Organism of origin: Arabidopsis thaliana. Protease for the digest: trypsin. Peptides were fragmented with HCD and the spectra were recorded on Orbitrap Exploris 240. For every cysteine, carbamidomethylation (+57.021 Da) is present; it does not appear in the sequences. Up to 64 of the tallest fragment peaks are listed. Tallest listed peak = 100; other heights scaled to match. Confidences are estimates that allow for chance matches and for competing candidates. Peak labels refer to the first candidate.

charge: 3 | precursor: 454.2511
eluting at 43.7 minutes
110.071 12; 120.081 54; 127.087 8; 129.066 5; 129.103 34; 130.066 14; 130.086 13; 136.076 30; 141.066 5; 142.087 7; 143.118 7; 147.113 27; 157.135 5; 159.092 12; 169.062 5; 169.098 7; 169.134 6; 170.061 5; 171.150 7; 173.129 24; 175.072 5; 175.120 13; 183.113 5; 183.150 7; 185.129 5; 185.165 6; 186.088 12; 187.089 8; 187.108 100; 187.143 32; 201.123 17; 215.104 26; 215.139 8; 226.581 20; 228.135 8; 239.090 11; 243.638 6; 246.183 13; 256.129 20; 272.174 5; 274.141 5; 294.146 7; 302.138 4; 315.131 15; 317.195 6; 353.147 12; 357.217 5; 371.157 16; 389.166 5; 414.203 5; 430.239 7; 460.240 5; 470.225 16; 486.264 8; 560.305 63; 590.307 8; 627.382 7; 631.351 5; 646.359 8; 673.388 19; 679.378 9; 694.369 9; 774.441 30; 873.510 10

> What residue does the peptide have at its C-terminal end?
K (lysine).

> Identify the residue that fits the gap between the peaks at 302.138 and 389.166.
The separation is 87.028, consistent with serine (S) at residue mass 87.032.

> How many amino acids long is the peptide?
Residues: 13.

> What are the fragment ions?
a2 187.108 | y5 560.305 | y1-H2O 129.103 | internal TI-CO 187.143 | y7 774.441 | y1 147.113 | b2 215.104 | internal VT-CO 173.129 | y6 673.388 | internal VT 201.123 | b4-H2O 371.157 | b5-H2O 470.225 | internal GQE 315.131 | y1-NH3 130.086 | y2 246.183 | internal GQ 186.088 | y8 873.510 | y4-NH3 486.264 | internal TI 215.139 | internal SS 175.072 | a3 274.141 | b4 389.166 | y3-H2O 357.217 | internal GQEV 414.203 | internal VT-H2O 183.113 | b3 302.138

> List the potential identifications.
1) DVSSVVTIGQEVK, 99%

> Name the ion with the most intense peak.
That's a2 at m/z 187.108, in other words the first 2 residues (DV), charge 1+, minus CO.